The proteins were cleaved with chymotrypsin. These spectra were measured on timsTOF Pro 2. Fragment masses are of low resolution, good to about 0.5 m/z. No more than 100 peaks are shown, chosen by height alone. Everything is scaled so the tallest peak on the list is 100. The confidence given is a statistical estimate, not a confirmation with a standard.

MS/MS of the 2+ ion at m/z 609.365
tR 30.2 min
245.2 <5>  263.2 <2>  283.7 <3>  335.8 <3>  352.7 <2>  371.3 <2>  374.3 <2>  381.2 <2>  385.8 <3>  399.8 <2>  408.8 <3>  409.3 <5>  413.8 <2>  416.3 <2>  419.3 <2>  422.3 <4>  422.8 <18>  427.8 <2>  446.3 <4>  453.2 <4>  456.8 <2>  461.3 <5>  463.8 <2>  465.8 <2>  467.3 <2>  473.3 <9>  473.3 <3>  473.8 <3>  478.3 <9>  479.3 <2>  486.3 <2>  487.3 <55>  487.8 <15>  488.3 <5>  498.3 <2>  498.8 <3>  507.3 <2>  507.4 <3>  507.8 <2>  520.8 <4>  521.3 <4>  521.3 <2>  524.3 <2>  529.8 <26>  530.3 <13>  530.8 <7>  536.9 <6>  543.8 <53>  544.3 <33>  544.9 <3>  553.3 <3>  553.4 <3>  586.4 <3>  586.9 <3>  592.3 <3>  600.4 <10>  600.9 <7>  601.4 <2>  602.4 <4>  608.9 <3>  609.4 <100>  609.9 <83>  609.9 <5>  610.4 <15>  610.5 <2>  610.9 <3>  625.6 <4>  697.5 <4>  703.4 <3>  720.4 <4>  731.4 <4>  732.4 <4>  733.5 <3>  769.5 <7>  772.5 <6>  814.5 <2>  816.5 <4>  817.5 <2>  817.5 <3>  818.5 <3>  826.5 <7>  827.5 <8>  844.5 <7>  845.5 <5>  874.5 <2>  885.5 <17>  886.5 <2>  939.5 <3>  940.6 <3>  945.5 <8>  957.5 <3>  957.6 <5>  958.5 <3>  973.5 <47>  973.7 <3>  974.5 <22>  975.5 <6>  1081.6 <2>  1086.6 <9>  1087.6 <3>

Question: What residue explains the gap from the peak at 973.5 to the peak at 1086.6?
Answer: A gap of 113.1 fits leucine or isoleucine (L/I), residue mass 113.1.

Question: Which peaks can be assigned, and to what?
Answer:
m/z 245.2: y2
m/z 374.3: y3
m/z 487.3: y4
m/z 772.5: y6
m/z 885.5: y7
m/z 446.3: b4
m/z 602.4: b5
m/z 731.4: b6
m/z 844.5: b7
m/z 422.8: b7 2+
m/z 973.5: b8
m/z 1086.6: b9
m/z 543.8: b9 2+
m/z 826.5: b7-H2O
m/z 827.5: b7-NH3
m/z 703.4: a6
m/z 816.5: a7
m/z 945.5: a8
m/z 600.4: precursor-H2O 2+
m/z 886.5: y7 isotope
m/z 1087.6: b9 isotope

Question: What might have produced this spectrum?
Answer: FGKLREIELL
Estimated confidence: 99%

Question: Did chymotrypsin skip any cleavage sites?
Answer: 3 left uncut: after F1, L4 and L9.

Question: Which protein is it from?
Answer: Microtubule-associated protein RP/EB family member 2 (MAPRE2, Q15555), residues 269 to 278.